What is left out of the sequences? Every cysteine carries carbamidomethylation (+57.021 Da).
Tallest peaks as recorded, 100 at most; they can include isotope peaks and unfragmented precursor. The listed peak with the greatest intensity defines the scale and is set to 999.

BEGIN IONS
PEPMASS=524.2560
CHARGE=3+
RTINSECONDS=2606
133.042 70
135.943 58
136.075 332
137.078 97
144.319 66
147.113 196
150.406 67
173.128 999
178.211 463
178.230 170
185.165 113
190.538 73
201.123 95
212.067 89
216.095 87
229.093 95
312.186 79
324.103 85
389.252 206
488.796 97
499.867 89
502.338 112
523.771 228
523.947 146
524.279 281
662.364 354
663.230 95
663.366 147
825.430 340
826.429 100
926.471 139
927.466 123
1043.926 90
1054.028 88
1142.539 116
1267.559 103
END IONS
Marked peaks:
imm(C(cam)): 133.042
imm(Y): 136.075
imm(Y) isotope: 137.078
y(1): 147.113
a(2): 173.128
b(2): 201.123
int. NN: 229.093
int. YC: 324.103
y(2): 389.252
y(3): 502.338
y(4): 662.364
y(4) isotope: 663.366
y(5): 825.430
y(5) isotope: 826.429
y(6): 926.471
y(6) isotope: 927.466
y(8): 1142.539
ID: SINNDTTYCIK[GG]K, confident, 99%
Explained intensity: 59%
Bonds covered: 8 of 11
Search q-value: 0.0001
From protein: Endoribonuclease LACTB2 (LACTB2, Q53H82)
Position in protein: 92-103
Taxon: Homo sapiens
Residues whose order the peaks leave open: S1-I2, D5-T6

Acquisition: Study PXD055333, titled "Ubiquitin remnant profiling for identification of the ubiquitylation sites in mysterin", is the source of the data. The sample was obtained from Homo sapiens. Sample details: strain: HEK293T; material: cells; genotype: mysterin RING finger mutant (H4014N) overexpression; extract: K-ε-GG ubiquitin remnant peptide enrichment. Digestion of the proteins employed trypsin. Fragment spectra were generated by HCD and measured on Orbitrap Fusion Lumos.